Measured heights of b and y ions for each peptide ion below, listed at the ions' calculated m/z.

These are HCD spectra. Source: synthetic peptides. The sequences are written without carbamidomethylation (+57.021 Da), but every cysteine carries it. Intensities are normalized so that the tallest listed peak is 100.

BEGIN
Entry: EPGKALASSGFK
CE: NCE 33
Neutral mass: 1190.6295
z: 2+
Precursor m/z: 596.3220
147.113|100% y1
227.103|41% b2
284.124|41% b3
294.181|23% y2
351.203|29% y3
355.198|26% y7^2
412.219|20% b4
438.235|28% y4
483.256|31% b5
596.340|50% b6
END

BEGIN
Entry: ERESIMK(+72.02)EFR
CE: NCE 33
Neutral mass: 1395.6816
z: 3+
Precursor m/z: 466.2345
175.119|47% y1
226.119|4% y3^2
286.151|6% b2
322.187|59% y2
326.177|6% y4^2
391.697|3% y5^2
415.194|8% b3
451.230|62% y3
502.226|60% b4
615.310|58% b5
634.327|6% y9^2
651.346|100% y4
746.350|17% b6
782.387|60% y5
END

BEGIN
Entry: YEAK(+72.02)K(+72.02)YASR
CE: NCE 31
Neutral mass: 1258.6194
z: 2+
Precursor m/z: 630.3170
175.119|33% y1
262.151|19% y2
293.113|58% b2
333.188|22% y3
364.150|11% b3
448.745|15% y6^2
484.264|23% y7^2
496.251|46% y4
548.785|2% y8^2
564.266|10% b4
696.367|66% y5
764.383|5% b5
896.484|29% y6
927.446|1% b6
967.521|100% y7
1085.515|1% b8
1096.563|16% y8
END

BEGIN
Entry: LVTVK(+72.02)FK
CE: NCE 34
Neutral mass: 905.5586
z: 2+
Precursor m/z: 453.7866
147.113|45% y1
213.160|35% b2
294.181|38% y2
494.297|82% y3
593.366|22% y4
694.413|100% y5
END

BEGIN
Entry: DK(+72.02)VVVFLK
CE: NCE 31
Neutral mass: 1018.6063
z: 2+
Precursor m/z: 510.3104
147.113|42% y1
260.197|33% y2
316.150|93% b2
407.265|46% y3
415.219|34% b3
452.797|17% y7^2
506.334|38% y4
514.287|10% b4
605.402|66% y5
704.471|100% y6
760.424|2% b6
873.508|2% b7
END